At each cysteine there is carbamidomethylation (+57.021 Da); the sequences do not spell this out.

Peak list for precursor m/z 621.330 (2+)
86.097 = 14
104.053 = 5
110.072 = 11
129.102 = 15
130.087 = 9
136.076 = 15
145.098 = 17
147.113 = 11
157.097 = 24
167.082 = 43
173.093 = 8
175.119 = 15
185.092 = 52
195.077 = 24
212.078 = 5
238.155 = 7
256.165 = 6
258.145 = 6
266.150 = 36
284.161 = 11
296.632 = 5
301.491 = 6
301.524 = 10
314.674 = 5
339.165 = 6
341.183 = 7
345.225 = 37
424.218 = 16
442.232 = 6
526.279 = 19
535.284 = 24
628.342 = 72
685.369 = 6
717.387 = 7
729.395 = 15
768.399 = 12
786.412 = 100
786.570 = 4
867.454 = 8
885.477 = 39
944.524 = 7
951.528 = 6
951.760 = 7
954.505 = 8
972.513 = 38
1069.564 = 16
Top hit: TAPSVGTPADLGR (confidence 99%)
Mods: none; Elemental formula: C52H88N16O19; Calculated mass: 1240.6412 Da; Bonds covered: 8 of 12; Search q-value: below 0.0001
Annotation: y8 (786.41); y6 (628.34); internal PS (185.09); internal PS-H2O (167.08); y9 (885.48); y10 (972.51); y3 (345.23); internal PSV-H2O (266.15); internal VG (157.10); y11++ (535.28); y11-H2O++ (526.28); a2 (145.10); y11 (1069.56); y7 (729.40); internal VG-CO (129.10); y1 (175.12); imm(L/I) (86.10); y8-H2O (768.40); internal PSV (284.16); b2 (173.09); y10-H2O (954.51); internal PSVG (341.18); internal VGT (258.15); internal PSVGT (442.23); b4-H2O (339.17); y6++ (314.67)

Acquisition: Species: Streptomyces peucetius subsp. caesius. Biomass lysed in SDS buffer, chloroform-methanol precipitation, RapiGest, DTT/iodoacetamide, trypsin digestion, StageTip C18 desalting; nanoLC (HSS T3 C18) on Q Exactive HF, positive DDA, MaxQuant LFQ. Enzyme used for proteolysis: trypsin. Fragmentation was carried out by HCD, with Q Exactive HF as the instrument.